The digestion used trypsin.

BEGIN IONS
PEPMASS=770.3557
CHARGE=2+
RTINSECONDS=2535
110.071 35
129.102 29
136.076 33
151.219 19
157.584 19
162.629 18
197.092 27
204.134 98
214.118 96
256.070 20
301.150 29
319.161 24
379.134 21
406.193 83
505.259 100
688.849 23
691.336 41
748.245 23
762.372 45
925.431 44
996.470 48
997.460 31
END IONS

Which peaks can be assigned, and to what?
y5+ 505.26, y2+ 204.13, b2+ 214.12, y4+ 406.19, y9+ 996.47, y7+ 762.37, y8+ 925.43, y6+ 691.34, Imm-Y 136.08, y9+ isotope 997.46, b3+ 301.15, y1-H2O+ 129.10, b2-NH3+ 197.09, y3+ 319.16

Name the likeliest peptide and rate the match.
VNSDQAYAWVSDGK, probability 99%

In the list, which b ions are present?
b2 and b3.

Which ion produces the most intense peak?
At m/z 505.259: y5+, corresponding to the last 5 residues (VSDGK), charge 1+.

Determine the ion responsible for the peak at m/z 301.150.
The signal at m/z 301.150 corresponds to b3+, namely the first 3 residues (VNS), charge 1+.

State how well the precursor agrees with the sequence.
Against the calculated m/z of 770.3573, the error is -2.1 ppm.